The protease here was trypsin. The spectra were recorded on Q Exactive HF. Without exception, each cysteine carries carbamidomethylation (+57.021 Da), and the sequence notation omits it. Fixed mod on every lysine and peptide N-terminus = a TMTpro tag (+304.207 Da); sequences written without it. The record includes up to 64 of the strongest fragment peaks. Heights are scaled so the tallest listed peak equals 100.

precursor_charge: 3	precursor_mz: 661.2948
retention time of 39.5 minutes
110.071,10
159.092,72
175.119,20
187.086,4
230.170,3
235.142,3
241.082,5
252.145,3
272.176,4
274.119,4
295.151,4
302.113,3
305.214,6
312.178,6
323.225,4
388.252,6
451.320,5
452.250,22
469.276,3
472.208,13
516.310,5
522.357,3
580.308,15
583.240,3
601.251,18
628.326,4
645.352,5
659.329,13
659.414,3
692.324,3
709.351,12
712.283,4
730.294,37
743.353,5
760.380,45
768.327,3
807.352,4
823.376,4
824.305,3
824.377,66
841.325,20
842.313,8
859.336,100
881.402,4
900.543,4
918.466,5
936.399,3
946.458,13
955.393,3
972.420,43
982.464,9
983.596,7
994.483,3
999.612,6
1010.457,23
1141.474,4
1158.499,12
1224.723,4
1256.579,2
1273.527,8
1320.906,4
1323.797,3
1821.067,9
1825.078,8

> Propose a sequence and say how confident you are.
M[Oxidation]QEDWIEEECHR (firm, 99%)

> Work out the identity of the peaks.
| m/z | ion |
|---|---|
| 110.071 | H immonium |
| 159.092 | W immonium |
| 175.119 | y1 |
| 274.119 | DW-CO internal |
| 295.151 | y2-NH3 |
| 302.113 | DW internal |
| 305.214 | tag ion |
| 312.178 | y2 |
| 452.250 | b1 |
| 472.208 | y3 |
| 516.310 | b2-CH4SO |
| 580.308 | b2 |
| 583.240 | y4-H2O |
| 601.251 | y4 |
| 645.352 | b3-CH4SO |
| 692.324 | b3-NH3 |
| 709.351 | b3 |
| 712.283 | y5-H2O |
| 730.294 | y5 |
| 760.380 | b4-CH4SO |
| 807.352 | b4-NH3 |
| 824.377 | b4 |
| 841.325 | y6-H2O |
| 842.313 | y6-NH3 |
| 859.336 | y6 |
| 946.458 | b5-CH4SO |
| 955.393 | y7-NH3 |
| 972.420 | y7 |
| 982.464 | a5 |
| 1010.457 | b5 |
| 1141.474 | y8-NH3 |
| 1158.499 | y8 |
| 1273.527 | y9 |